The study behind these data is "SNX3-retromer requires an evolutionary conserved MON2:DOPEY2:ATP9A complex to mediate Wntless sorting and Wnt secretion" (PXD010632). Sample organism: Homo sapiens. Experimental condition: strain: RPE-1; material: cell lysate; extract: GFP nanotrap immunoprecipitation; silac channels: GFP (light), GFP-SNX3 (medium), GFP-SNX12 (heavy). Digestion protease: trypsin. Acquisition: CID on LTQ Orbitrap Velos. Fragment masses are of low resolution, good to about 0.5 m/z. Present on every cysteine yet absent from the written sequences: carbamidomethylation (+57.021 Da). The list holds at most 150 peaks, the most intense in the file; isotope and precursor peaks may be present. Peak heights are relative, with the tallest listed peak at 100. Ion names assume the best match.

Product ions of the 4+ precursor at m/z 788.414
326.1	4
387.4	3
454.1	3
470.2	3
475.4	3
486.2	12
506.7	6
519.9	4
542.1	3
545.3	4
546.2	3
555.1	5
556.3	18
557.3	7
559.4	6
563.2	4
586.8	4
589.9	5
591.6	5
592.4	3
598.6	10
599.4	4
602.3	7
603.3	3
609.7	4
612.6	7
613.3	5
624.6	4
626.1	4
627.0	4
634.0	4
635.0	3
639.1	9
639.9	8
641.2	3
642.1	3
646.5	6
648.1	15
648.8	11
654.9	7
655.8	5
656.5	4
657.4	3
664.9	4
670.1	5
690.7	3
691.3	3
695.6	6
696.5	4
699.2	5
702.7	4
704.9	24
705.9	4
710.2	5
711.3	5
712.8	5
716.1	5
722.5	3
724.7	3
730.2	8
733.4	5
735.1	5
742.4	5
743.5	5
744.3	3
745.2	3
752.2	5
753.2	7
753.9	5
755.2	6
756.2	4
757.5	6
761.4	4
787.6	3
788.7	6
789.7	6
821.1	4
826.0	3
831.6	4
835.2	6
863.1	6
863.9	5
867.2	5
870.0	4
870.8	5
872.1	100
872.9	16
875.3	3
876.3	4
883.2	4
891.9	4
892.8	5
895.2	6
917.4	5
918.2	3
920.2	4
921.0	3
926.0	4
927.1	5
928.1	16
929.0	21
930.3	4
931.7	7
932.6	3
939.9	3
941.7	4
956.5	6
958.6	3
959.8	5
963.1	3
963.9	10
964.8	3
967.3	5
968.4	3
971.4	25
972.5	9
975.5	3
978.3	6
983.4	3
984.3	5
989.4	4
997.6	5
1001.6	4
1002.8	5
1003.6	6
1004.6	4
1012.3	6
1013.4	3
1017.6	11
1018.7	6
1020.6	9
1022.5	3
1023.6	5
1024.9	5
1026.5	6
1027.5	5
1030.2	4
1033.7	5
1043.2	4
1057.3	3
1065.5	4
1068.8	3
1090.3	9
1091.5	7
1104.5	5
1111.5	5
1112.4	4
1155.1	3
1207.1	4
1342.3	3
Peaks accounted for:
| m/z | ion |
|---|---|
| 872.1 | y14²⁺ |
| 971.4 | y7 |
| 704.9 | b13²⁺ |
| 556.3 | b10²⁺ or a5 |
| 486.2 | y7²⁺ |
| 648.8 | b12²⁺ |
| 963.9 | y16²⁺ |
| 598.6 | y4 |
| 1090.3 | b20²⁺ |
| 972.5 | y7 isotope |
| 1020.6 | y17²⁺ |
| 1111.5 | b10 |
| 599.4 | y4 isotope |
| 1112.4 | b10 isotope |
| 470.2 | y3 |
Peptide matches:
1) SVHPYEVAEVIALPVEQGNFPYLQWVR[Label:13C(6)15N(4)] (0.99)
Modified residues: a heavy SILAC label on R27; Intensity explained: 28%; Cleavages seen: 7 of 26; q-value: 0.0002; Source protein: Protein CutA (CUTA, O60888); Order not fixed by the main ion series: S1-V10, P14-F20, P21-L23, W25-R27